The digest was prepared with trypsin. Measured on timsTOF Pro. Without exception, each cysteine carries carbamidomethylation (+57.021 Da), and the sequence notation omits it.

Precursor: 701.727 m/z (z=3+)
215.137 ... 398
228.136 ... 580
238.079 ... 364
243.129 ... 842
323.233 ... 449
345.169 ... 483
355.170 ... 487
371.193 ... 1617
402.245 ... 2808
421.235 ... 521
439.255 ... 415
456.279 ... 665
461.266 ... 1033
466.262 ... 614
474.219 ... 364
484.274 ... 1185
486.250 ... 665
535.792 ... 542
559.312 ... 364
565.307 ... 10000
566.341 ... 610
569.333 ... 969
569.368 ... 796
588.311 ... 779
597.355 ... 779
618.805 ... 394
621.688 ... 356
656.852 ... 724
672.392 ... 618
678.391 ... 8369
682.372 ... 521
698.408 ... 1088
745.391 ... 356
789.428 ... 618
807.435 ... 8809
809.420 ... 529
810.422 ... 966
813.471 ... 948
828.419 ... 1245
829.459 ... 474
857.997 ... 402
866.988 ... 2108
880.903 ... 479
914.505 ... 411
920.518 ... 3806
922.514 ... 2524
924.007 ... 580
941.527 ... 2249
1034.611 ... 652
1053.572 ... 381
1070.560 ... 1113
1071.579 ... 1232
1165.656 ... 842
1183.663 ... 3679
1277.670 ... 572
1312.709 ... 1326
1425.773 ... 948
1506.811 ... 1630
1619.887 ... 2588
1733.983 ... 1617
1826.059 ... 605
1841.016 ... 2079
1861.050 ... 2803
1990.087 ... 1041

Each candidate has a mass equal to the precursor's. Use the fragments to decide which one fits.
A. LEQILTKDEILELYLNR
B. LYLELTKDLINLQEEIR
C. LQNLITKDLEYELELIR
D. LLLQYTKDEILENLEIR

A
Matching b and y ions: 21 for A, 1 for B, 1 for C and 1 for D.

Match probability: 0.99
Annotated peaks: 215.137 [a_2]; 228.136 [internal LN]; 243.129 [b_2]; 371.193 [b_3]; 402.245 [y_3]; 456.279 [a_4]; 466.262 [b_4-H2O]; 474.219 [internal TKDE]; 484.274 [b_4]; 535.792 [b_9++]; 565.307 [y_4]; 569.368 [a_5]; 597.355 [b_5]; 678.391 [y_5]; 698.408 [b_6]; 745.391 [y_12-NH3++]; 789.428 [y_6-H2O]; 807.435 [y_6]; 857.997 [y_14-H2O++]; 866.988 [y_14++]; 920.518 [y_7]; 922.514 [y_15-NH3++]; 941.527 [b_8]; 1070.560 [b_9]; 1165.656 [b_10-H2O]; 1183.663 [b_10]; 1277.670 [y_10]; 1425.773 [b_12]; 1506.811 [y_12]; 1619.887 [y_13]; 1861.050 [y_15]; 1990.087 [y_16]